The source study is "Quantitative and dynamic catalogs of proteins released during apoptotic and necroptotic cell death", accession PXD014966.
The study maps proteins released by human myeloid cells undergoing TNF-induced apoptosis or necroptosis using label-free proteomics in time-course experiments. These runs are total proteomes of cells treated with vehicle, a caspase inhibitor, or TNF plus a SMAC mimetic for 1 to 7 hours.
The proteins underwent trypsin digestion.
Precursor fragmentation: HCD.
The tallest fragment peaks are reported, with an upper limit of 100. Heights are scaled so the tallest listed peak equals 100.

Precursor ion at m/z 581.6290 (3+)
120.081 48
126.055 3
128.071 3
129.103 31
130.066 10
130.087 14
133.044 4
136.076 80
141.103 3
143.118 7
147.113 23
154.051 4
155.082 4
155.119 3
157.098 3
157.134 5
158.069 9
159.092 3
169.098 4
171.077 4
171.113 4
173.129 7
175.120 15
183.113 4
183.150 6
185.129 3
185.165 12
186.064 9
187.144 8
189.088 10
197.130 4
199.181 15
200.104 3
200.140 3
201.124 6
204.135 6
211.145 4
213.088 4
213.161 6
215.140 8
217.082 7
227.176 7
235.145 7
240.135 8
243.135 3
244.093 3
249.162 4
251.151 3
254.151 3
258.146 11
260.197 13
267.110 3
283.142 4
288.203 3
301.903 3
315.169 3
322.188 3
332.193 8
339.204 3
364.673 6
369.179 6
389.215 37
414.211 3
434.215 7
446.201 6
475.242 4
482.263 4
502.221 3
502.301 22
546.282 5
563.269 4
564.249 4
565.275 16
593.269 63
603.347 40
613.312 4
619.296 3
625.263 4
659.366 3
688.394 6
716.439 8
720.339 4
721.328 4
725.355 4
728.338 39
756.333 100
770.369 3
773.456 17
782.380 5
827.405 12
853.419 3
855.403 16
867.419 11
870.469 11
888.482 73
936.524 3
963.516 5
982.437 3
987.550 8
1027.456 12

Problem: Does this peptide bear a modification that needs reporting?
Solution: Yes. Present: deamidation on N8.

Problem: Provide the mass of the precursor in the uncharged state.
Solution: From (m/z − 1.00728) × 3 we get 1741.865 Da.

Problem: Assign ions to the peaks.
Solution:
mz,ion
147.11,y1 +K
332.19,y3 +GQ
389.22,y4 +G
502.30,y5 +L
603.35,y6 +T
716.44,y7 +L
773.46,y8 +G
888.48,y9 +N[Deamidated]
987.55,y10 +V
446.20,b4
593.27,b5 +F
756.33,b6 +Y
855.40,b7 +V
1027.46,b9 +N[Deamidated]G
129.10,y1-H2O
130.09,y1-NH3
258.15,y2-NH3
315.17,y3-NH3
870.47,y9-H2O
565.28,a5
728.34,a6
827.41,a7
143.12,internal GL-CO
171.11,internal GL
187.14,internal LT-CO
197.13,internal LT-H2O
215.14,internal LT
120.08,immonium F
136.08,immonium Y

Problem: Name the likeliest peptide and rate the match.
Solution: DRSSFYVN[Deamidated]GLTLGGQK (99%)

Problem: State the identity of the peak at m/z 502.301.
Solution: mz=502.301; ion=y5; description=the last 5 residues (LGGQK), charge 1+

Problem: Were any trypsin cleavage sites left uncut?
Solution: Missed sites: 1, after R2.

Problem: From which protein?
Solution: Profilin-1 (PFN1, P07737), residues 55 to 70.